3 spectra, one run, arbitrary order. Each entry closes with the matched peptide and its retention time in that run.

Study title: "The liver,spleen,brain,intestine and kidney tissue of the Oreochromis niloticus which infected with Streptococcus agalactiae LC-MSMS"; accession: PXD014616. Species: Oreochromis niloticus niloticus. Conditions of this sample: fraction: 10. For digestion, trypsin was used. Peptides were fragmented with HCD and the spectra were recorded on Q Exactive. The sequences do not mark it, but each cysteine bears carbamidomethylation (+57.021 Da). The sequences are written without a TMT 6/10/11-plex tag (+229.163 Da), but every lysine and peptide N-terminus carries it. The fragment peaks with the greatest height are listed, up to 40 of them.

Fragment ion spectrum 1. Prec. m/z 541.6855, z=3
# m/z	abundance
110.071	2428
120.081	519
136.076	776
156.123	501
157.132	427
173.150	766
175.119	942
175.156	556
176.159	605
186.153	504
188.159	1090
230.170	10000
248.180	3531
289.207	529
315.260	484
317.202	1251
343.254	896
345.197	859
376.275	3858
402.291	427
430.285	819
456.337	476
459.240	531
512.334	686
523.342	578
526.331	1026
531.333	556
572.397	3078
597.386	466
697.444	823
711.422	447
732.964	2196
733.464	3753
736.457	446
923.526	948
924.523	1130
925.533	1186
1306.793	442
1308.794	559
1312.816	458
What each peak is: 136.076 -> imm(Y) | 230.170 -> cleaved tag | 289.207 -> a1 | 317.202 -> b1 | 376.275 -> y1 | 402.291 -> a2 | 430.285 -> b2 | 526.331 -> b5(2+) | 531.333 -> b3 | 572.397 -> y3 | 597.386 -> y6(2+)
Interpretation: SITYKPVK, confident
RT (min): 40.3

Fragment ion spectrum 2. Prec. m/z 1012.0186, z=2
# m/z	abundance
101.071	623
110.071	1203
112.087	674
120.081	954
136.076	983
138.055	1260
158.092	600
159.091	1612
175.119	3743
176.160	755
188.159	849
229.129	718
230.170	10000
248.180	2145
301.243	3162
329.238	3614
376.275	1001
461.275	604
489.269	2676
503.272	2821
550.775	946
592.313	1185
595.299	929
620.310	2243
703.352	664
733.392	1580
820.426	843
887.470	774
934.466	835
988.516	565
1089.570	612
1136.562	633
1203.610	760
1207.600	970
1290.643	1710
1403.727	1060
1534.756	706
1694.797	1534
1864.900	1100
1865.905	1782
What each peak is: 112.087 -> imm(R-NH3) | 158.092 -> y1-NH3 | 159.091 -> imm(W) | 175.119 -> y1 | 229.129 -> y2-NH3 | 230.170 -> cleaved tag | 301.243 -> a1 | 329.238 -> b1 | 461.275 -> a2 | 489.269 -> b2 | 503.272 -> y4 | 592.313 -> a3 | 620.310 -> b3 | 703.352 -> y6 | 733.392 -> b4 | 820.426 -> b5 | 887.470 -> y8 | 934.466 -> b6 | 988.516 -> y9 | 1089.570 -> y10 | 1136.562 -> b8 | 1203.610 -> y11 | 1207.600 -> b9 | 1290.643 -> y12 | 1403.727 -> y13 | 1534.756 -> y14 | 1694.797 -> y15
Interpretation: VCMLSNTTAIAEAWAR, confident
RT (min): 82.6

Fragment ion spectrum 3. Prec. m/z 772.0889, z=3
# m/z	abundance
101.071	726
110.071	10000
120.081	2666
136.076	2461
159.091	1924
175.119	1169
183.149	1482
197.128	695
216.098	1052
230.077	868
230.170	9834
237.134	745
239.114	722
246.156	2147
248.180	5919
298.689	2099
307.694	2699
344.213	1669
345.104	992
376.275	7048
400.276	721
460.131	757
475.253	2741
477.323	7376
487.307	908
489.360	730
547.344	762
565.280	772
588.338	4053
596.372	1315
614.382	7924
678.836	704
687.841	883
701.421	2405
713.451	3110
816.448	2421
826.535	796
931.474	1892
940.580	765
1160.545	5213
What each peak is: 110.071 -> imm(H) | 216.098 -> TN internal | 230.077 -> DGG internal | 230.170 -> cleaved tag | 237.134 -> VH internal | 239.114 -> HT internal | 298.689 -> y3-H2O(2+) | 307.694 -> y3(2+) | 344.213 -> b1 | 345.104 -> DDGG internal | 376.275 -> y1 | 475.253 -> b2 | 477.323 -> y2 | 588.338 -> b3 | 596.372 -> y3-H2O | 614.382 -> y3 | 701.421 -> b4 | 713.451 -> y4 | 816.448 -> b5 | 826.535 -> y5 | 931.474 -> b6 | 940.580 -> y6 | 1160.545 -> b9
Interpretation: NMILDDGGDLTNLVHTK, confident
RT (min): 73.9